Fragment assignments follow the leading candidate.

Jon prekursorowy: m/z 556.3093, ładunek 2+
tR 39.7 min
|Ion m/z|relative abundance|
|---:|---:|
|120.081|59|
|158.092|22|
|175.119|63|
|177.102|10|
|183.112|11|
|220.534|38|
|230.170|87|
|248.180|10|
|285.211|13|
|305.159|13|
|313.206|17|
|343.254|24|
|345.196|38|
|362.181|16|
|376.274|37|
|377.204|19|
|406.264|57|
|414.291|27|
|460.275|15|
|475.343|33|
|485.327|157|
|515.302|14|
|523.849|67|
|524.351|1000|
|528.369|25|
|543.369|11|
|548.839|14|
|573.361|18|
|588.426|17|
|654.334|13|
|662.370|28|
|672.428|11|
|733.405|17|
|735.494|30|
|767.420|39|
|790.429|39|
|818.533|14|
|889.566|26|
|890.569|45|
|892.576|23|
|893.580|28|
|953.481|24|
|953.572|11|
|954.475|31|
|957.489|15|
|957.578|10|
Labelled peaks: y1 +R = 175.119, y6 = 654.334, y7 +L = 767.420, b1 +(tmt)-D = 345.196, b3 +LG = 515.302, b4 +F = 662.370, b5 +A = 733.405, b6 +G = 790.429, y1-NH3 = 158.092, y2-NH3 = 305.159, y3-NH3 = 362.181, Imm-F = 120.081, cleaved tag = 230.170
Rank 1: (tmt)-DLGFAGFR (99%)
PTMs: a TMT 6/10/11-plex tag on the N-terminus
Molecular formula: C49[13C]4H79N12[15N]O13
Backbone bonds with an ion: 7 of 7
Precursor neutral mass: 1110.604 Da

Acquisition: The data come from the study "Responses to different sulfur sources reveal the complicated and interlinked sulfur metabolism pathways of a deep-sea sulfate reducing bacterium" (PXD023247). Organism of origin: Oceanidesulfovibrio marinus. Sample details: run type: fraction series; strain: CS1; material: cells. The proteins underwent trypsin digestion. The fragmentation method was HCD, and the measurements were made on Q Exactive Plus.